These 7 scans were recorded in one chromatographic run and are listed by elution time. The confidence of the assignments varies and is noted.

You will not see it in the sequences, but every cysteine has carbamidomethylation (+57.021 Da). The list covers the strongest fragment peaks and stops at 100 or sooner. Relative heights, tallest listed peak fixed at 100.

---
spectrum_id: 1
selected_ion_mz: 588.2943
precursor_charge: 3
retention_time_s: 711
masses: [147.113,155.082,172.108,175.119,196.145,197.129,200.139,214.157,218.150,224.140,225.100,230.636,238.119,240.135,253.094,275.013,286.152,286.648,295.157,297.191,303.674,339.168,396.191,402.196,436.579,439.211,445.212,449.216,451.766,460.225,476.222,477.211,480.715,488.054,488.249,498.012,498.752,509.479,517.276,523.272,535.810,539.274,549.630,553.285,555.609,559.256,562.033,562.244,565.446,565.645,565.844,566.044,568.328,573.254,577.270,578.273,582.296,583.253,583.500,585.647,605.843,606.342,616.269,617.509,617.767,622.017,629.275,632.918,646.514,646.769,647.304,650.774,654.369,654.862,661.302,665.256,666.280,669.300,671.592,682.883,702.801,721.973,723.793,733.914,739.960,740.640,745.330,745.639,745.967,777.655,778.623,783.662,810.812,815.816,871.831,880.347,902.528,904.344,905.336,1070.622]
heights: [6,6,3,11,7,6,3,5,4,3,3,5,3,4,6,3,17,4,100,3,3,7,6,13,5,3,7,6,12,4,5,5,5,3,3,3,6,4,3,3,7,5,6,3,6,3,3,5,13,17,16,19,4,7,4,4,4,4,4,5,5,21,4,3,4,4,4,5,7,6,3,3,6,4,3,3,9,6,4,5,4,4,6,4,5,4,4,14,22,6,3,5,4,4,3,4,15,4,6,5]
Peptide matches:
1) QATGPGT[+79.9663]PAPAKPGPHAK 0.90
Precursor mass error: +2.7 ppm
Protein's organism: Mus musculus
Peak annotations: 295.16 (y(6)-NH3^2+) | 606.34 (y(6)) | 902.53 (y(9)) | 451.77 (y(9)^2+) | 535.81 (y(11)^2+) | 654.37 (y(14)-H3PO4^2+) | 147.11 (y(1)) | 1070.62 (y(11)) | 605.84 (y(13)-H3PO4^2+) | 682.88 (y(15)-H3PO4^2+) | 240.14 (APA internal) | 582.30 (p-H2O^3+) | 218.15 (y(2)) | 297.19 (PAK internal) | 647.30 (b(14)-H2O^2+) | 488.25 (y(15)^3+) | 172.11 (a(2)) | 303.67 (y(6)^2+) | 200.14 (y(2)-H2O)

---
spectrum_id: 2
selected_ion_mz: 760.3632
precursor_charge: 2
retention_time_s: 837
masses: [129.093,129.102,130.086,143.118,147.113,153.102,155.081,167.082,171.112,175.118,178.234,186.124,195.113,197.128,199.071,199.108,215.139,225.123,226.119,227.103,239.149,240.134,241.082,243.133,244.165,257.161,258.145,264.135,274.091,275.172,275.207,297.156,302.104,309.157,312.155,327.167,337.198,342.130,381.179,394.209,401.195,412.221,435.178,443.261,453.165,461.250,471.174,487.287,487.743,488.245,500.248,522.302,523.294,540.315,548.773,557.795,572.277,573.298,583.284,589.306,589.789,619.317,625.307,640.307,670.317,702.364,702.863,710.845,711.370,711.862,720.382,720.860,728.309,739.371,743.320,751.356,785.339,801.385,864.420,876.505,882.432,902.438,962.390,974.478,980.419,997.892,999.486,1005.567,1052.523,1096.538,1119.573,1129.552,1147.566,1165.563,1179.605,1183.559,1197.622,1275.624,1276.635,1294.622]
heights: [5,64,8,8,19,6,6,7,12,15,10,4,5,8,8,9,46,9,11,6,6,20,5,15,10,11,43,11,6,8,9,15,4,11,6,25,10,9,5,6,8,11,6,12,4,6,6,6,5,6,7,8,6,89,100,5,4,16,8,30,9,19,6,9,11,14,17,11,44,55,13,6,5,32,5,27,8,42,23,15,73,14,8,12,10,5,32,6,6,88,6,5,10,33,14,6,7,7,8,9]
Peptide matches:
1) ELSSEPRT[+79.9663]PPAQK 0.99
Precursor mass error: +2.6 ppm
Protein's organism: Mus musculus
Peak annotations: 540.32 (y(5)) | 882.43 (b(8)-H3PO4) | 129.10 (y(1)-H2O) | 215.14 (a(2)) | 711.37 (p-H3PO4^2+) | 258.15 (y(2)-NH3) | 751.36 (p-H2O^2+) | 147.11 (y(1)) | 876.51 (y(8)-H3PO4) | 297.16 (PAQ internal) | 243.13 (b(2)) | 1179.61 (y(11)-H3PO4) | 974.48 (y(8)) | 443.26 (y(4)) | 257.16 (y(2)-H2O) | 1147.57 (b(11)-H3PO4) | 980.42 (b(8)) | 225.12 (b(2)-H2O) | 130.09 (y(1)-NH3) | 962.39 (b(8)-H2O) | 275.17 (y(2)) | 1276.64 (b(12)-H3PO4 iso1) | 1275.62 (b(12)-H3PO4) | 523.29 (y(5)-NH3) | 435.18 (PRT[+79.9663] internal) | 312.16 (b(3)-H2O) | 488.25 (y(8)^2+ iso1) | 394.21 (PPAQ internal) | 487.74 (y(8)^2+)

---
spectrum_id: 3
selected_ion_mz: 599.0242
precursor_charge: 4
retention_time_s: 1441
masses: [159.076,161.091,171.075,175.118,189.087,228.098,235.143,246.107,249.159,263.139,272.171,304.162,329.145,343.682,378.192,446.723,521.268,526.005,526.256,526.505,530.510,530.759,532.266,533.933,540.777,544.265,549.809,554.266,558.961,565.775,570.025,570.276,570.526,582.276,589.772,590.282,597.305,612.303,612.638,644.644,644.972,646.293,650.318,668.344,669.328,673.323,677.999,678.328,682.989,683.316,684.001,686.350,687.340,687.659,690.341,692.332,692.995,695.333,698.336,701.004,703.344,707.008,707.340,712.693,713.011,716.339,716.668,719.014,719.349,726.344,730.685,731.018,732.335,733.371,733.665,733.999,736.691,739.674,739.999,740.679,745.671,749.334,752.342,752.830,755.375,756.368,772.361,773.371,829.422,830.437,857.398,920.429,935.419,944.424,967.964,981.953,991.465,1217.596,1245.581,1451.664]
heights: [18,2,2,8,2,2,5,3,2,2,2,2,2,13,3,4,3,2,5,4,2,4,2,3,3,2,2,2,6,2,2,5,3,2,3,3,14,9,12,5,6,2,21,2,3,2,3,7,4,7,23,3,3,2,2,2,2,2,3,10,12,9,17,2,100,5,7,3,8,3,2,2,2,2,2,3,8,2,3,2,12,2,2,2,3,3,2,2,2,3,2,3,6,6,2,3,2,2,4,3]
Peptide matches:
1) SASTNCLRPDTSLHS[+79.9663]PERER 0.98
Precursor mass error: +3.6 ppm
Protein's organism: Mus musculus
Peak annotations: 159.08 (b(2)) | 597.31 (y(10)-H3PO4^2+) | 343.68 (y(5)^2+) | 745.67 (y(18)^3+) | 703.34 (y(12)-H3PO4^2+) | 175.12 (y(1)) | 716.67 (y(17)^3+) | 644.97 (y(15)^3+) | 446.72 (y(7)-H3PO4^2+) | 682.99 (y(16)^3+) | 755.38 (y(6)-H3PO4) | 686.35 (y(5)) | 246.11 (b(3)) | 378.19 (y(6)-H3PO4^2+) | 669.33 (y(5)-NH3) | 668.34 (y(5)-H2O) | 329.15 (b(4)-H2O) | 646.29 (y(10)^2+) | 304.16 (y(2)) | 228.10 (b(3)-H2O) | 752.34 (y(12)^2+) | 544.27 (NCLR internal)

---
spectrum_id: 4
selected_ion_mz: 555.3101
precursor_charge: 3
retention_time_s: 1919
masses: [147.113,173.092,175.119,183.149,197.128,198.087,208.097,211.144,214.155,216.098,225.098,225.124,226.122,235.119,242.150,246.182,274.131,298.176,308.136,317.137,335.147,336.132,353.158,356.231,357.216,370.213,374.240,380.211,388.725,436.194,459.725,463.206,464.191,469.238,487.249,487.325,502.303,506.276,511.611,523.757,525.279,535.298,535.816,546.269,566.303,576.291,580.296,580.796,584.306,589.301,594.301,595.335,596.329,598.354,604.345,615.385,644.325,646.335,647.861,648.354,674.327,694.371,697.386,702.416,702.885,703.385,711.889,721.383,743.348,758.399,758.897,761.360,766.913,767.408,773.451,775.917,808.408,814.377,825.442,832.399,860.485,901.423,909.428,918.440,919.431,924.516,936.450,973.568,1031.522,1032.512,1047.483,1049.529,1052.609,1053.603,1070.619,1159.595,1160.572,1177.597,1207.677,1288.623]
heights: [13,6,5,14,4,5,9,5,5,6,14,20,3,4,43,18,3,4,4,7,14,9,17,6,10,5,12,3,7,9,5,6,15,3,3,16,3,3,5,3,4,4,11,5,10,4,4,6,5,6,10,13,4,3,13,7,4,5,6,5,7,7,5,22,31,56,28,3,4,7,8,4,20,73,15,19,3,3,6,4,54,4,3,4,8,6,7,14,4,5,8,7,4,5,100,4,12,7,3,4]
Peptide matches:
1) LQQSHPLSASQIQVK 0.99
Precursor mass error: +1.9 ppm
Protein's organism: Mus musculus
Peak annotations: 1070.62 (y(10)) | 767.41 (y(14)-NH3^2+) | 860.49 (y(8)) | 242.15 (b(2)) | 702.89 (y(13)-H2O^2+) | 711.89 (y(13)^2+) | 702.42 (y(6)) | 225.12 (b(2)-NH3) | 766.91 (y(14)-H2O^2+) | 775.92 (y(14)^2+) | 246.18 (y(2)) | 353.16 (QSH internal) | 487.33 (y(4)) | 773.45 (y(7)) | 183.15 (PL-CO internal) | 335.15 (QSH-H2O internal) | 225.10 (SH internal) | 973.57 (y(9)) | 147.11 (y(1)) | 595.34 (y(11)-H2O^2+) | 604.35 (y(11)^2+) | 374.24 (y(3)) | 1160.57 (b(11)-NH3) | 535.82 (y(10)^2+) | 357.22 (y(3)-NH3) | 566.30 (a(5)) | 594.30 (b(5)) | 1177.60 (b(11)) | 674.33 (b(6)-NH3) | 1049.53 (b(10)) | 615.39 (y(5)) | 647.86 (y(12)^2+) | 580.80 (b(11)-NH3^2+) | 356.23 (y(3)-H2O) | 589.30 (b(11)^2+) | 216.10 (QS internal) | 370.21 (b(3)) | 584.31 (PLSASQ internal) | 1053.60 (y(10)-NH3) | 1032.51 (b(10)-NH3) | 211.14 (PL internal) | 214.16 (a(2)) | 198.09 (QS-H2O internal) | 525.28 (b(10)^2+) | 576.29 (b(5)-H2O) | 1031.52 (b(10)-H2O) | 1052.61 (y(10)-H2O) | 580.30 (b(11)-H2O^2+) | 1159.60 (b(11)-H2O) | 298.18 (PLS internal) | 235.12 (HP internal) | 1207.68 (y(11)) | 598.35 (y(5)-NH3)

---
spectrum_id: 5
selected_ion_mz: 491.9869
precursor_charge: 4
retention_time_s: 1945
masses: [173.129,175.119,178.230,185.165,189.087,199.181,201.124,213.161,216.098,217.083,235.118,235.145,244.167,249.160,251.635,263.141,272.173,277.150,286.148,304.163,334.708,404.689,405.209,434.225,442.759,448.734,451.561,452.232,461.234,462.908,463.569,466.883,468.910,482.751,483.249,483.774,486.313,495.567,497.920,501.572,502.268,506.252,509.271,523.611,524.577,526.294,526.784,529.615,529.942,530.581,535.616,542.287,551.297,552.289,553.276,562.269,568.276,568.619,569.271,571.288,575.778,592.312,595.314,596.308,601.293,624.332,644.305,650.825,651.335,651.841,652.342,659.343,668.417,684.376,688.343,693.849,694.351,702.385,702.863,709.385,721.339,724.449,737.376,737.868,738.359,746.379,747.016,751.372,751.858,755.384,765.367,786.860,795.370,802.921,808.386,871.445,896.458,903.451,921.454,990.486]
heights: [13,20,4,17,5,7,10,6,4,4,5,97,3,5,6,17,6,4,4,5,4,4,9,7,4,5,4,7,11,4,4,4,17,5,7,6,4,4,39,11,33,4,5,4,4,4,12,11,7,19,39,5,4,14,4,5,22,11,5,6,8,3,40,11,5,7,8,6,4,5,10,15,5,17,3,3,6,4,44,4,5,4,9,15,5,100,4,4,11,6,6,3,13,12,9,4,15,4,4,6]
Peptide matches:
1) YVLSSQHRPDIS[+79.9663]PTER 0.99
Precursor mass error: +1.6 ppm
Protein's organism: Mus musculus
Peak annotations: 746.38 (y(13)-H3PO4^2+) | 235.15 (a(2)) | 702.86 (y(12)-H3PO4^2+) | 595.31 (y(10)-H3PO4^2+) | 502.27 (y(4)) | 568.28 (y(14)^3+) | 175.12 (y(1)) | 530.58 (y(13)^3+) | 185.17 (VL-CO internal) | 684.38 (y(6)-H3PO4) | 263.14 (b(2)) | 659.34 (y(11)-H3PO4^2+) | 896.46 (y(8)-H3PO4) | 173.13 (LS-CO internal) | 795.37 (y(13)^2+) | 802.92 (y(14)-H3PO4^2+) | 526.78 (y(9)-H3PO4^2+) | 751.86 (y(12)^2+) | 501.57 (y(12)^3+) | 201.12 (LS internal) | 405.21 (y(3)) | 644.31 (y(10)^2+) | 575.78 (y(9)^2+) | 213.16 (VL internal) | 251.64 (y(4)^2+) | 571.29 (y(5)-H3PO4) | 304.16 (y(2)) | 601.29 (y(15)^3+) | 448.73 (y(8)-H3PO4^2+) | 216.10 (SQ internal) | 286.15 (y(2)-H2O) | 506.25 (HRPD internal) | 786.86 (y(13)-NH3^2+) | 592.31 (b(10)^2+)

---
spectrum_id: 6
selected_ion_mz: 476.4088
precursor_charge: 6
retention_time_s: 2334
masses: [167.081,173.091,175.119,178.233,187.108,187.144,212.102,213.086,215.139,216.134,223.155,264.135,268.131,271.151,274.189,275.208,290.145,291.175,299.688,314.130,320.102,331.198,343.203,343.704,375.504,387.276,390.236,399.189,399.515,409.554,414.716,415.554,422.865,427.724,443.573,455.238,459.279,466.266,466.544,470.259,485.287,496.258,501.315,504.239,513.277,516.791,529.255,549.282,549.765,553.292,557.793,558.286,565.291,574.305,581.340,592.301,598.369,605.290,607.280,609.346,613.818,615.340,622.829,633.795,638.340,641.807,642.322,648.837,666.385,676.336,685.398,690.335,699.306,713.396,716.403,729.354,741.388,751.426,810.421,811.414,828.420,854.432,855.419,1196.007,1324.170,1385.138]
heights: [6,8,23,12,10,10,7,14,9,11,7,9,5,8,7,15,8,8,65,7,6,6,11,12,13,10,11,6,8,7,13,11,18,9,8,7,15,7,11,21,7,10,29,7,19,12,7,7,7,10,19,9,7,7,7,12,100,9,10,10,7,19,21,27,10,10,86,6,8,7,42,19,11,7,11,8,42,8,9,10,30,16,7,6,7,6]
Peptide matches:
1) MPSKPGEDFEHAALVPDTSKTPQDKK 0.90
Precursor mass error: +2.7 ppm
Protein's organism: Mus musculus
Peak annotations: 622.83 (y(11)^2+) | 615.34 (y(5)) | 275.21 (y(2)) | 516.79 (y(9)^2+) | 699.31 (b(13)^2+) | 415.55 (y(11)^3+) | 716.40 (y(6)) | 466.54 (b(13)^3+) | 390.24 (y(3)) | 187.11 (y(3)-NH3^2+) | 504.24 (b(14)^3+) | 565.29 (y(10)-H2O^2+) | 613.82 (y(11)-H2O^2+) | 466.27 (y(8)^2+) | 574.31 (y(10)^2+)

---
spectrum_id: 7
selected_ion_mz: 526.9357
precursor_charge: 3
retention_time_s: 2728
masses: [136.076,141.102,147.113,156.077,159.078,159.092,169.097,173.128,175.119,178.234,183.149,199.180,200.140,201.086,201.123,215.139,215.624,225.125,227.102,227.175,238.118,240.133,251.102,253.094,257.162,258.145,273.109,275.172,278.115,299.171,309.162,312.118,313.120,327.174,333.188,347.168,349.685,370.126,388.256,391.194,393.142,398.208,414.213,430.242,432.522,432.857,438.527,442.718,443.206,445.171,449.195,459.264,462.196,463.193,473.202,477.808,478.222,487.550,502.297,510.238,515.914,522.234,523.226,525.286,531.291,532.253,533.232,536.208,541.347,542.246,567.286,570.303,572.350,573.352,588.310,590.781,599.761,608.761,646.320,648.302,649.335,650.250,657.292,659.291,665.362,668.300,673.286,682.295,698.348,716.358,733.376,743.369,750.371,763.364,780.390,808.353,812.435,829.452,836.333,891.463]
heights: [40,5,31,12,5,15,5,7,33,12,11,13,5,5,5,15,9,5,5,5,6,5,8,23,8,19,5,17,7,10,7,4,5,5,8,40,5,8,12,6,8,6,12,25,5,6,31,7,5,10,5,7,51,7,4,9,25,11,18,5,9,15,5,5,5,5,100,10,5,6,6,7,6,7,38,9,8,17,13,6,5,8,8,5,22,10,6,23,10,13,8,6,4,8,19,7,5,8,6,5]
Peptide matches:
1) LLSTS[+79.9663]PALQGTPASR 0.70
2) LLS[+79.9663]TSPALQGTPASR 0.15
3) LLST[+79.9663]SPALQGTPASR 0.15
Protein's organism: Mus musculus
Peak annotations (best match): 588.31 (y(6)) | 175.12 (y(1)) | 430.24 (y(4)) | 199.18 (a(2)) | 668.30 (y(13)-NH3^2+) | 215.62 (y(4)^2+) | 829.45 (y(8)) | 333.19 (y(3)) | 570.30 (y(6)-H2O) | 531.29 (y(5)) | 227.18 (b(2)) | 349.69 (y(7)-H2O^2+)

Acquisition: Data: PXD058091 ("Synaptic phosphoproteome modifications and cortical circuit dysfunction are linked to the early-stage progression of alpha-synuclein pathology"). The material is from Mus musculus. The sample: strain: C57; material: sensorimotor cortex homogenate; treatment: monomeric alpha-synuclein (control); time: 3 months post-injection; extract: phosphopeptide enrichment (PolyMAC). Peptides were produced with trypsin as the protease. Setup: Orbitrap Fusion Lumos, HCD.